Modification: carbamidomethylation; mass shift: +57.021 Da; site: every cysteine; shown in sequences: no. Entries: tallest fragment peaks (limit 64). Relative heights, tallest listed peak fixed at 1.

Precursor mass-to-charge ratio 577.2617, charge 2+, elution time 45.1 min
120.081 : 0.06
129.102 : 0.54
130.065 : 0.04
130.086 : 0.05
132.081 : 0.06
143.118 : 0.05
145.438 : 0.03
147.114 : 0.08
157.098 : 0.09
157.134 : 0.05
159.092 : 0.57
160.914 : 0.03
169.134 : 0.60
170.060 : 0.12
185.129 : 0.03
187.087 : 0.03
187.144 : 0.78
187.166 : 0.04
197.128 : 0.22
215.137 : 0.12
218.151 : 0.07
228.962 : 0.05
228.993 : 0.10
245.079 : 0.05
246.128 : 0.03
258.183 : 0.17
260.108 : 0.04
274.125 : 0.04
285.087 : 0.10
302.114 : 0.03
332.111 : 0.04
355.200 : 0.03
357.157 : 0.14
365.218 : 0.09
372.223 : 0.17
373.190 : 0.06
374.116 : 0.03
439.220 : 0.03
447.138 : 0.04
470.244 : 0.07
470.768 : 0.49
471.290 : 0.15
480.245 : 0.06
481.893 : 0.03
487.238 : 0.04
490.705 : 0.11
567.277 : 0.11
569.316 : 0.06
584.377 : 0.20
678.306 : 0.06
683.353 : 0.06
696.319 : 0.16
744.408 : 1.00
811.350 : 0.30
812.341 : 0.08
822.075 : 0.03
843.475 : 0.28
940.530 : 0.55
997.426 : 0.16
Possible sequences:
#1 GVWDESDFAK: 99%
Chemical formula: C52H72N12O18 | Calculated mass: 1152.5088 Da | Precursor error: +0.1 ppm | Intensity explained: 29% | Bonds covered: 8 of 9 | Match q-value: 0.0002 | Precursor neutral mass: 1152.509 Da | Order not fixed by the main ion series: G1-V2
Peaks accounted for: 120.08 (Imm-F) | 129.10 (a2) | 130.09 (y1-NH3) | 147.11 (y1) | 157.10 (b2) | 159.09 (Imm-W) | 218.15 (y2) | 332.11 (internal DES) | 365.22 (y3) | 447.14 (internal DESD) | 480.25 (y4) | 490.71 (y8-NH3(2+)) | 567.28 (y5) | 678.31 (y6-H2O) | 696.32 (y6) | 811.35 (y7) | 997.43 (y8)

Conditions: Sample conditions: organism: Metallosphaera javensis; material: whole cells; treatment: none (host monoculture). The protease here was trypsin. How were the spectra acquired? On Orbitrap Exploris 480, using HCD.